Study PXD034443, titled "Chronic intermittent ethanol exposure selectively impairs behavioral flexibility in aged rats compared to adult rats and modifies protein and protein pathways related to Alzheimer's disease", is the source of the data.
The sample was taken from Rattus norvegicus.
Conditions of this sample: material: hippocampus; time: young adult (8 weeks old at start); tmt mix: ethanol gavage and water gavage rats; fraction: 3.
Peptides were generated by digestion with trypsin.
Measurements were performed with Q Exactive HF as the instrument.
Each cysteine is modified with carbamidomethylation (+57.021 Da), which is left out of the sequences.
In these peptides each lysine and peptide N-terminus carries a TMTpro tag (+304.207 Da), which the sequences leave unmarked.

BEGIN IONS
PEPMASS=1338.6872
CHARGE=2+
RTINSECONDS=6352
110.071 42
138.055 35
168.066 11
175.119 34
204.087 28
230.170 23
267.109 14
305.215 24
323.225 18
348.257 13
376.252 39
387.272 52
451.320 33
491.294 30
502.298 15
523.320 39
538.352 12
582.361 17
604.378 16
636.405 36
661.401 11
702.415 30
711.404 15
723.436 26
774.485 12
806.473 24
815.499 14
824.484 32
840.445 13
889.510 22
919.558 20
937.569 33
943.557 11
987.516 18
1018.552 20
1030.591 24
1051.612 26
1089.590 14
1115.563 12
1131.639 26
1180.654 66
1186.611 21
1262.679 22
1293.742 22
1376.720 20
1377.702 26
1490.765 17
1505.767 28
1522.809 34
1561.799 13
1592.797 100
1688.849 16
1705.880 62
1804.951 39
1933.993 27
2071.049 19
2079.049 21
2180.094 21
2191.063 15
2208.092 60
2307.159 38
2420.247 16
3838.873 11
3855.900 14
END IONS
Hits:
1. WLGLDEACQLAQFEEMK | 0.99
PTMs: only the fixed ones
Elemental formula: C107[13C]14H188N24[15N]4O35S2
Theoretical neutral mass: 2675.3584 Da
Mass error: +0.5 ppm
Share of listed intensity explained: 18%
Bonds covered: 14 of 16
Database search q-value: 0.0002
Source protein: Bis(5'-nucleosyl)-tetraphosphatase [asymmetrical] (Nudt2, Q6PEC0)
Position in protein: 116-132
Organism: Rattus norvegicus
Measured neutral mass: 2675.360 Da
Fragment ions:
m/z 305.215: intact tag
m/z 451.320: y1
m/z 491.294: b1
m/z 582.361: y2
m/z 604.378: b2
m/z 661.401: b3
m/z 711.404: y3
m/z 774.485: b4
m/z 840.445: y4
m/z 889.510: b5
m/z 987.516: y5
m/z 1018.552: b6
m/z 1089.590: b7
m/z 1186.611: y7
m/z 1490.765: b10
m/z 1561.799: b11